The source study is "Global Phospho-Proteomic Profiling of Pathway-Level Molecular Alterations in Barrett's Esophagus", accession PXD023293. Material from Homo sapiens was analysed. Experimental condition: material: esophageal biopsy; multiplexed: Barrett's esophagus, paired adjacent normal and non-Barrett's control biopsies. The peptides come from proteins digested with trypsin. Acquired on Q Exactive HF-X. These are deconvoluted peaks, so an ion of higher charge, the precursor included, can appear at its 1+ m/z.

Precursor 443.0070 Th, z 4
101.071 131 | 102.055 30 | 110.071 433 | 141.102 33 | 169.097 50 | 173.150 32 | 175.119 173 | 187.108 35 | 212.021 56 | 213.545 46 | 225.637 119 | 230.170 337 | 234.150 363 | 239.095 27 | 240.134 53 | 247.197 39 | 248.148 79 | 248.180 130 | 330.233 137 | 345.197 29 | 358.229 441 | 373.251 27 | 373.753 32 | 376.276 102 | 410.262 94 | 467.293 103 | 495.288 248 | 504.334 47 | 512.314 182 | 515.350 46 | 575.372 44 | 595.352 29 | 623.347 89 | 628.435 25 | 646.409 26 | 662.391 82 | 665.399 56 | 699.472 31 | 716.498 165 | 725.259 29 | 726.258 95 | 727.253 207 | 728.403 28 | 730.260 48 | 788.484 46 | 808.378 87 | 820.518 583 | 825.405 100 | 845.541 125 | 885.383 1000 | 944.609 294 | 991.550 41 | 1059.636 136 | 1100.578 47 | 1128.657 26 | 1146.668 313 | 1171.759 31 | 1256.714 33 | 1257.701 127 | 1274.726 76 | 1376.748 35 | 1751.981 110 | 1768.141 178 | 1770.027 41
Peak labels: 101.071 Imm-Q; 102.055 Imm-E; 110.071 Imm-H; 175.119 y1; 230.170 cleaved tag; 248.148 b2^2+; 330.233 a1; 358.229 b1; 467.293 a2; 495.288 b2; 515.350 y2-17; 595.352 a3; 623.347 b3; 628.435 y3-17; 699.472 y4-17; 716.498 y4; 808.378 b5-17; 825.405 b5; 845.541 y5; 944.609 y6; 1059.636 y7; 1128.657 y8-18; 1146.668 y8; 1256.714 y9-18; 1257.701 y9-17; 1274.726 y9
Shortlist:
1. (+229.16)-QHQSDVEALK(+229.16)R - firm
PTMs: a TMT 6/10/11-plex tag on the N-terminus and a TMT 6/10/11-plex tag on K10 | Precursor error: -0.5 ppm | Share of listed intensity explained: 47% | Backbone bonds with an ion: 8 of 10 | Precursor neutral mass: 1767.999 Da